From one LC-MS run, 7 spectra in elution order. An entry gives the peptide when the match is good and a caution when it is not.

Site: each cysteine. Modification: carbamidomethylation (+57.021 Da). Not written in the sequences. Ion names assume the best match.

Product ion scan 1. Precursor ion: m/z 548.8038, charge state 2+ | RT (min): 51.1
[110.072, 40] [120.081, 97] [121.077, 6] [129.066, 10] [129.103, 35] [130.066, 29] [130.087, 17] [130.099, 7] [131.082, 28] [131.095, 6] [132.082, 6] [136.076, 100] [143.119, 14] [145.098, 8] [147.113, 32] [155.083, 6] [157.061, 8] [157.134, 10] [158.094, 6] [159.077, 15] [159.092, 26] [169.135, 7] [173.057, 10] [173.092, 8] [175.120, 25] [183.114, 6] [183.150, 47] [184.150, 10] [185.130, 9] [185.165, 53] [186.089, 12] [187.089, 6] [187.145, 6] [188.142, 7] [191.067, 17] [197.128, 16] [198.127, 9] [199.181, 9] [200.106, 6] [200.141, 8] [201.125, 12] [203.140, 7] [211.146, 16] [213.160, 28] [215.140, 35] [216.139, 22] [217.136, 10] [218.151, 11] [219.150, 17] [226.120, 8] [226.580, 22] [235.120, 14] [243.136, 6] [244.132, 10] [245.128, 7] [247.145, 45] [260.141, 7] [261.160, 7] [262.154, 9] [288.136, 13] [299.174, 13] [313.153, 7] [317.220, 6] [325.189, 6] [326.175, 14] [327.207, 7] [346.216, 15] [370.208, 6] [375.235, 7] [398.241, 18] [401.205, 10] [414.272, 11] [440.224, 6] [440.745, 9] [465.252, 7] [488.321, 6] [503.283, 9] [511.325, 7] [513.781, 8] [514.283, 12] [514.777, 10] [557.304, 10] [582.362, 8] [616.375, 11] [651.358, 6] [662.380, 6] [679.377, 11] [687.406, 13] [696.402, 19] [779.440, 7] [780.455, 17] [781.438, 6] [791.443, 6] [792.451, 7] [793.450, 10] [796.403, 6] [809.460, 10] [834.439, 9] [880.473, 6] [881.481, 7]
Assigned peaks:
mz,ion
191.067,y(2) +DG
401.205,y(4) +PI
213.160,b(2) +VI
327.207,b(3) +N
398.241,b(4) +A
511.325,b(5) +L
582.362,b(6) +A
696.402,b(7) +N
173.057,y(2)-H2O
679.377,b(7)-NH3
185.165,a(2)
Peptide matches:
1. VINALANPIDG [0.90]
Calculated mass: 1095.5924 Da; Neutral mass: 1095.593 Da

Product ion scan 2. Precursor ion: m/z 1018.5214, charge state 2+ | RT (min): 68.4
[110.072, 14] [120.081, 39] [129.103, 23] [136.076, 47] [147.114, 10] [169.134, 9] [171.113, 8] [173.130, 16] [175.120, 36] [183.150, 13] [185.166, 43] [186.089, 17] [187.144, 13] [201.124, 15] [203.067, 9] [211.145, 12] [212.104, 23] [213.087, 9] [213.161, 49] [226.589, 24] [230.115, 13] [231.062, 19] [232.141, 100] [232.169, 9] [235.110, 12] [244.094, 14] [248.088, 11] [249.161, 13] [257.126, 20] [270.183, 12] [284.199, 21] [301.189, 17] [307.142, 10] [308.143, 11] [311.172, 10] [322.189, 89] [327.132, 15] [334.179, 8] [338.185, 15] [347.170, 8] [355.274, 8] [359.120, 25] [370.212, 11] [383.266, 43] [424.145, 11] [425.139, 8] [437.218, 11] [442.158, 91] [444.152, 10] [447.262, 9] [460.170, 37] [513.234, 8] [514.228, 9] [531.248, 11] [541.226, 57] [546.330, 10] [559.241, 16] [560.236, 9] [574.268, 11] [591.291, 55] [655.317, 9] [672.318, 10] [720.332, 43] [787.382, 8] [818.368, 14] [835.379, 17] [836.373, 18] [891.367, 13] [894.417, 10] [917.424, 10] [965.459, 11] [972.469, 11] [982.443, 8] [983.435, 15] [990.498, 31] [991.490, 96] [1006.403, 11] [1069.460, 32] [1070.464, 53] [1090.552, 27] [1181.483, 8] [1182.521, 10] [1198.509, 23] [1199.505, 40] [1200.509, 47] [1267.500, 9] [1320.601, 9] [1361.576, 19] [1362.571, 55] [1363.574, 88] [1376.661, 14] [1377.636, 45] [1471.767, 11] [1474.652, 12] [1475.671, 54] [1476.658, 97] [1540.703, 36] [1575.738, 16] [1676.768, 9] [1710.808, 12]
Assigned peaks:
mz,ion
175.120,y(1) +R
322.189,y(2) +F
437.218,y(3) +N(+0.98)
991.490,y(8)
1090.552,y(9) +V
1320.601,y(11) +DD
1377.636,y(12) +G
1540.703,y(13) +Y
1710.808,y(15) +GL
213.161,b(2) +IV
383.266,b(4) +IG
185.166,a(2)
355.274,a(4)
270.183,internal-VIG
284.199,internal-IGL
334.179,internal-GLY
447.262,internal-IGLY
120.081,immonium F
136.076,immonium Y
Peptide matches:
1. IVIGLYGDDVPQTVEN(+0.98)FR [0.98]
Calculated mass: 2035.0262 Da; Neutral mass: 2035.028 Da

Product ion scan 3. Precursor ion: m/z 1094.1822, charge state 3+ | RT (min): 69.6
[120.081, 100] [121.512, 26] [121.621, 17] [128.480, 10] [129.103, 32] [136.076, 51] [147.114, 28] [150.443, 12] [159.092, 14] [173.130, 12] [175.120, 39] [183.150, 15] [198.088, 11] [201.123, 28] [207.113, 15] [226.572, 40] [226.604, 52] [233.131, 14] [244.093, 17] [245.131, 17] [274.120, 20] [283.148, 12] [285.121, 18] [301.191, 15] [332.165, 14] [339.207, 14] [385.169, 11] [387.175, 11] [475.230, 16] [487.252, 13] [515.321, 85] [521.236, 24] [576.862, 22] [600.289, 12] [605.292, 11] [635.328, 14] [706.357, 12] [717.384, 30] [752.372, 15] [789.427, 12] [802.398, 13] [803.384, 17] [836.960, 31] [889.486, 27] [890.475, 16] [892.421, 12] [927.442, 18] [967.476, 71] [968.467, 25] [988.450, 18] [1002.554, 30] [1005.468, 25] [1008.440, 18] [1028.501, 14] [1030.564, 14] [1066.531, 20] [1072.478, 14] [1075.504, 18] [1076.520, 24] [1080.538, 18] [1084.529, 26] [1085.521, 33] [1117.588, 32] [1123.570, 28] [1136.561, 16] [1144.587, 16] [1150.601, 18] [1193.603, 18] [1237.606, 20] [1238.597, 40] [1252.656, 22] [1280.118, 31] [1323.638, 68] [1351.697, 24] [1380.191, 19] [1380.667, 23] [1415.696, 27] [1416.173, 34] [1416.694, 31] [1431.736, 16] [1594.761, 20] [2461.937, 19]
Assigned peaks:
mz,ion
175.120,y(1) +R
515.321,y(4) +LIN
717.384,y(6) +SD
889.486,y(8) +TA
1002.554,y(9) +I
1117.588,y(10) +D
1431.736,y(13) +SNI
1005.468,y(19)(2+)
1280.118,y(24)(2+)
1323.638,y(25)(2+) +S
1415.696,y(27)(2+) +AI
521.236,b(6)
968.467,y(18)-NH3(2+)
274.120,b(3)-H2O
207.113,a(2)
120.081,immonium F
Peptide matches:
1. FSGSAAISSSDLFGHGPDDSNIDITASDLINR as its M+1 isotope [0.90]
Calculated mass: 3278.5327 Da; Neutral mass: 3279.525 Da (M+1 peak)

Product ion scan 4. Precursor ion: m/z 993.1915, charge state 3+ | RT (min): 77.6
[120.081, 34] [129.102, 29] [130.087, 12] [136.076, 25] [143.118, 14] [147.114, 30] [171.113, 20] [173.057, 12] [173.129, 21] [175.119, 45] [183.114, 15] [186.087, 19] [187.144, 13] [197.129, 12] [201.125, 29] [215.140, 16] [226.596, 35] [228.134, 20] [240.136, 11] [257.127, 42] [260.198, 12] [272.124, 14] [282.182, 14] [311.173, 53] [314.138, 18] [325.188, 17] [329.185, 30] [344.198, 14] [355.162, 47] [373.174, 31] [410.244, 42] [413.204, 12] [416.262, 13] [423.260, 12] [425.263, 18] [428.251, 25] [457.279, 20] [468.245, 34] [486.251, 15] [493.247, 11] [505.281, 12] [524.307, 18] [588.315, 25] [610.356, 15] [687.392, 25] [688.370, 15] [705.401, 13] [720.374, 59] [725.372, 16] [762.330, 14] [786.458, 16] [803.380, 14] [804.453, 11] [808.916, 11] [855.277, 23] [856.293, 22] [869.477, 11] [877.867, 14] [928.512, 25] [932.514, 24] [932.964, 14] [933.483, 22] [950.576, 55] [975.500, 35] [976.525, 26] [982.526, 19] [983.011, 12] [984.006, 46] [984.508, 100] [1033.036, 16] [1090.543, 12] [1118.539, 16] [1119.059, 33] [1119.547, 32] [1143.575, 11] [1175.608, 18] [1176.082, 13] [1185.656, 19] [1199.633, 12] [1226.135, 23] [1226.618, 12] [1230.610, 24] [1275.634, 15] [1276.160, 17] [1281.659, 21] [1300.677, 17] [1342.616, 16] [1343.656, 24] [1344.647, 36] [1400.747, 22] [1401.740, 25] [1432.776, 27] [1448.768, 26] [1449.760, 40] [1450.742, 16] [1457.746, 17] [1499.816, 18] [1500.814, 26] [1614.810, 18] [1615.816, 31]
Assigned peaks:
mz,ion
147.114,y(1) +K
260.198,y(2) +L
423.260,y(3) +Y
524.307,y(4) +T
1448.768,y(12)
932.964,y(16)(2+)
1033.036,y(18)(2+) +TV
1090.543,y(19)(2+) +D
1119.059,y(20)(2+) +G
1175.608,y(21)(2+) +I
1226.135,y(22)(2+) +T
1275.634,y(23)(2+) +V
228.134,b(3) +AGV
329.185,b(4) +T
428.251,b(5) +V
129.102,y(1)-H2O
130.087,y(1)-NH3
311.173,b(4)-H2O
410.244,b(5)-H2O
610.356,b(7)-H2O
136.076,immonium Y
1449.760,y(12) isotope
Peptide matches:
1. AGVTVVTIGDTVGIN(+0.98)MPHEYGELVTYLK [0.70]
Neutral mass: 2976.553 Da

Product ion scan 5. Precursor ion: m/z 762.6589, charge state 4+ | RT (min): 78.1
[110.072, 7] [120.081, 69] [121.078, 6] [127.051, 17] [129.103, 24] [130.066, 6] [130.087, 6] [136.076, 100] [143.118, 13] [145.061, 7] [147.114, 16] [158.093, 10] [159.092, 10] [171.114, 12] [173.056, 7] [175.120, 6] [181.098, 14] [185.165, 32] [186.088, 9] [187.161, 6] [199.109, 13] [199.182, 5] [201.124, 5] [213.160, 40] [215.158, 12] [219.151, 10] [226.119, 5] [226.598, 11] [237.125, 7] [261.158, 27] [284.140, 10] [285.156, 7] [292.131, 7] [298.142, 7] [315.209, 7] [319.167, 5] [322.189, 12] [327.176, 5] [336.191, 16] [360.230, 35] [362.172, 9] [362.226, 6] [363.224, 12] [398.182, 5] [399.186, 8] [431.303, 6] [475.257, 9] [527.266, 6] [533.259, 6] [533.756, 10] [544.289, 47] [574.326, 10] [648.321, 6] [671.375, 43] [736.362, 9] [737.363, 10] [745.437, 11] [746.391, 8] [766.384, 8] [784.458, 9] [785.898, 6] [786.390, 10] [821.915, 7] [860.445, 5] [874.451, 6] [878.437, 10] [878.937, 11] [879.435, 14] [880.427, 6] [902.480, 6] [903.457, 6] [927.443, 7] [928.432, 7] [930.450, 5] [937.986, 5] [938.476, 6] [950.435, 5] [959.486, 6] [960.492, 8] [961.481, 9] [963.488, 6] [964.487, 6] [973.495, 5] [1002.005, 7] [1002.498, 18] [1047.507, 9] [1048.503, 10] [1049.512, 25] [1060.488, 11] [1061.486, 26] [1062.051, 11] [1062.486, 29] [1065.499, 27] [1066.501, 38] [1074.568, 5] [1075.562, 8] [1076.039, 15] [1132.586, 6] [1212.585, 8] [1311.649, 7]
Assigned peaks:
mz,ion
147.114,y(1) +K
261.158,y(2) +N
574.326,y(5) +EAL
671.375,y(6) +P
336.191,y(6)(2+)
784.458,y(7) +I
292.131,b(2) +YQ
1002.498,b(8)
937.986,b(16)(2+)
973.495,b(17)(2+) +A
1002.005,b(18)(2+) +G
129.103,y(1)-H2O
130.087,y(1)-NH3
964.487,b(17)-H2O(2+)
298.142,internal-PEA
322.189,internal-IHA
110.072,immonium H
120.081,immonium F
136.076,immonium Y
159.092,immonium W
Peptide matches:
1. YQAFELIHARWAM(+15.99)LGAAGFIIPEALNK as its M+1 isotope [0.25]
2. YQ(+0.98)AFELIHARWAM(+15.99)LGAAGFIIPEALNK [0.10]
Neutral mass: 3046.606 Da (M+1 peak)

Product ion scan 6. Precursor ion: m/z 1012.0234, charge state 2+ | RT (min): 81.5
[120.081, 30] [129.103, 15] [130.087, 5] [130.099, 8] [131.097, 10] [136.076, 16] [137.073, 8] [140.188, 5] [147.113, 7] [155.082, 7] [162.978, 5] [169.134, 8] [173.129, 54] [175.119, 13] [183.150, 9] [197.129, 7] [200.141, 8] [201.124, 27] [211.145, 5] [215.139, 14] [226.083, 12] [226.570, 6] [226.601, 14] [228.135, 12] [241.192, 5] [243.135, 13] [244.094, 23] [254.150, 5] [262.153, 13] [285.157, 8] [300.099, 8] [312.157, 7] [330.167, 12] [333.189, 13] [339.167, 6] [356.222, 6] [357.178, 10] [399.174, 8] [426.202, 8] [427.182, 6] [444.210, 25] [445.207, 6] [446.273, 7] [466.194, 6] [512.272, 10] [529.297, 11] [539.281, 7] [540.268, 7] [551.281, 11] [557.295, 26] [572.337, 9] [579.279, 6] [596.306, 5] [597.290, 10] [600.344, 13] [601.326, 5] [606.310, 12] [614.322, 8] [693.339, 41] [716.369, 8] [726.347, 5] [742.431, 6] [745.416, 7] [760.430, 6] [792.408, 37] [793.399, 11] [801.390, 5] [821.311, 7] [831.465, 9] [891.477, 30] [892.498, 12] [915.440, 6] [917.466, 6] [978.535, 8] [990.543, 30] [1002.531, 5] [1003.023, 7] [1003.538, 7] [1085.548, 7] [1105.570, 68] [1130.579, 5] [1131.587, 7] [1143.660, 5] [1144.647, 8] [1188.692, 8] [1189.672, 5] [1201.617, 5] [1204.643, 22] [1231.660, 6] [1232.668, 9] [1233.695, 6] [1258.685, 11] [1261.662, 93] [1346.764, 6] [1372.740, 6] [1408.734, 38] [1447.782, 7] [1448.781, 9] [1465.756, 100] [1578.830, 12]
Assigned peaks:
mz,ion
175.119,y(1) +R
262.153,y(2) +S
333.189,y(3) +A
446.273,y(4) +L
606.310,y(5) +C
693.339,y(6) +S
792.408,y(7) +V
891.477,y(8) +V
990.543,y(9) +V
1105.570,y(10) +D
1204.643,y(11) +V
1261.662,y(12) +G
1408.734,y(13) +F
1465.756,y(14) +G
1578.830,y(15) +L
201.124,b(2) +SI
330.167,b(3) +E
444.210,b(4) +N
557.295,b(5) +L
614.322,b(6) +G
917.466,b(9) +FGV
1131.587,b(11) +DV
312.157,b(3)-H2O
426.202,b(4)-H2O
427.182,b(4)-NH3
539.281,b(5)-H2O
540.268,b(5)-NH3
596.306,b(6)-H2O
597.290,b(6)-NH3
801.390,b(8)-NH3
173.129,a(2)
529.297,a(5)
1002.531,precursor-H2O(2+)
1003.023,precursor-NH3(2+)
200.141,internal-NL-CO
215.139,internal-IE-CO
226.083,internal-EN-H2O
228.135,internal-NL
243.135,internal-IE
244.094,internal-EN
285.157,internal-NLG
339.167,internal-IEN-H2O
357.178,internal-IEN
120.081,immonium F
Peptide matches:
1. SIENLGFGVDVVVSCLASR as its M+1 isotope [0.99]
Calculated mass: 2021.0252 Da; Neutral mass: 2022.032 Da (M+1 peak)

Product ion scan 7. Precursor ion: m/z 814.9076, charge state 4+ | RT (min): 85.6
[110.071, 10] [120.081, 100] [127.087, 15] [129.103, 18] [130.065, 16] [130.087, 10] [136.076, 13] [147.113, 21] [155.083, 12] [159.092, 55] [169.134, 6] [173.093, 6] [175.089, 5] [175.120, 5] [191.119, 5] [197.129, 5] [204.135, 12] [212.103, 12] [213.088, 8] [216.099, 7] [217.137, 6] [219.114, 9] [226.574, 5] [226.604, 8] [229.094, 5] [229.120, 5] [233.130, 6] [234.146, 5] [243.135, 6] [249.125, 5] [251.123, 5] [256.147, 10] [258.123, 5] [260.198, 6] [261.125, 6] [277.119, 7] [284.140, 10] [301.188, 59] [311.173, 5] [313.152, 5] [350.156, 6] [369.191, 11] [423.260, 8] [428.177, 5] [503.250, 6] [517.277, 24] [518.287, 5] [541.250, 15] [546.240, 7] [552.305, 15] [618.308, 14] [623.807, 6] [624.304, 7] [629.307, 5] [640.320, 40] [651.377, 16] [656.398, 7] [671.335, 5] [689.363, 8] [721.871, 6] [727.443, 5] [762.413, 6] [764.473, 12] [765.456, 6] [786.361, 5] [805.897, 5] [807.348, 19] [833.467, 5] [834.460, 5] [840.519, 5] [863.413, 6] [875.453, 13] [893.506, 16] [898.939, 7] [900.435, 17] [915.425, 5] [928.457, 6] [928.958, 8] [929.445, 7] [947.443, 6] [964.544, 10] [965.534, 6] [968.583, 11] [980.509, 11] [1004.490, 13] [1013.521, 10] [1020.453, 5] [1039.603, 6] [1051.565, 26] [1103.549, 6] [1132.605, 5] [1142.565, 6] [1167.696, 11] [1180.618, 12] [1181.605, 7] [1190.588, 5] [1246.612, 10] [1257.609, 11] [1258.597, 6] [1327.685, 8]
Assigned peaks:
mz,ion
147.113,y(1) +K
260.198,y(2) +L
423.260,y(3) +Y
552.305,y(4) +E
651.377,y(5) +V
893.506,y(7) +EI
964.544,y(8) +A
1051.565,y(9) +S
1180.618,y(10) +E
1327.685,y(11) +F
541.250,b(5)
640.320,b(6) +V
369.191,b(7)(2+) +P
900.435,b(8) +Y
1013.521,b(9) +L
1142.565,b(10) +E
1257.609,b(11) +D
629.307,b(11)(2+)
863.413,b(16)(2+)
898.939,b(17)(2+) +A
129.103,y(1)-H2O
130.087,y(1)-NH3
517.277,y(9)-H2O(2+)
805.897,y(14)-H2O(2+)
313.152,internal-PNT
350.156,internal-AMF
428.177,internal-DPNT
503.250,internal-PYLE
110.071,immonium H
120.081,immonium F
136.076,immonium Y
Peptide matches:
1. AGHFQVPYLEDPNTGVAMFESAEIVEYLK as its M+2 isotope [0.98]
Calculated mass: 3253.5642 Da; Neutral mass: 3255.601 Da (M+2 peak)

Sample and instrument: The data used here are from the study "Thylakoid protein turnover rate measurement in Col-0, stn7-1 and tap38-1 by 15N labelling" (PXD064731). Material from Arabidopsis thaliana was analysed. The sample: strain: Col-0; genotype: wild type; treatment: 15N metabolic labelling. Protease: trypsin. The instrument was Orbitrap Exploris 240, and the fragmentation method was HCD.